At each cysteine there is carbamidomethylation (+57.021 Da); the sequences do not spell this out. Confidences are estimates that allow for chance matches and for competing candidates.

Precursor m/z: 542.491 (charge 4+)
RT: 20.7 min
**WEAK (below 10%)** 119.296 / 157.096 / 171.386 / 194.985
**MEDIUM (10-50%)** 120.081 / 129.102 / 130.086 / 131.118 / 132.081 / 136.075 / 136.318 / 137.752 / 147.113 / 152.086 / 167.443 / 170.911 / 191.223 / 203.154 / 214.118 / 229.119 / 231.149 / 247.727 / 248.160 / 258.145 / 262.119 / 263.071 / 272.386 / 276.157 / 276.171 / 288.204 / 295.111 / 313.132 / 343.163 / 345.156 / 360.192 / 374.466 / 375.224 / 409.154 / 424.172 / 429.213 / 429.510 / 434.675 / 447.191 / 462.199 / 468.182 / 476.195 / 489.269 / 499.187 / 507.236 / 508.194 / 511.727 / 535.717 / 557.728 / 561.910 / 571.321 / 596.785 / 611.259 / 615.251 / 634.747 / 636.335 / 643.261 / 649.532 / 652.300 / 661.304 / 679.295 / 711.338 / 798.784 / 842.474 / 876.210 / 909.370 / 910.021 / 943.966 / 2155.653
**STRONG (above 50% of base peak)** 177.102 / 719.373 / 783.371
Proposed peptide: DDKHEQDM(ox)VNGVM(ox)FNVEK [99%]
Modified residues: oxidation on M8 and oxidation on M13 | Formula: C89H139N25O34S2 | Matched intensity: 40% | Neutral mass: 2165.935 Da | Order taken from the database: D1-E5, Q6-D7, N10-G11
Fragment matches: imm F at 120.081, y1-H2O+ at 129.102, y1-NH3+ at 130.086, y1+ at 147.113, y2-H2O+ at 258.145, y2+ at 276.157, b5++ at 313.132, int NVE at 343.163, y3+ at 375.224, int M(ox)FN at 409.154, b7++ at 434.675, b12+++ at 462.199, y4+ at 489.269, b8-H2O++ at 499.187, b8++ at 508.194, b9++ at 557.728, b11-NH3++ at 634.747, y5+ at 636.335, b11++ at 643.261, y6-CH4SO+ at 719.373, y6+ at 783.371

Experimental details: The peptides come from proteins digested with trypsin. What were the spectra measured on? Q Exactive.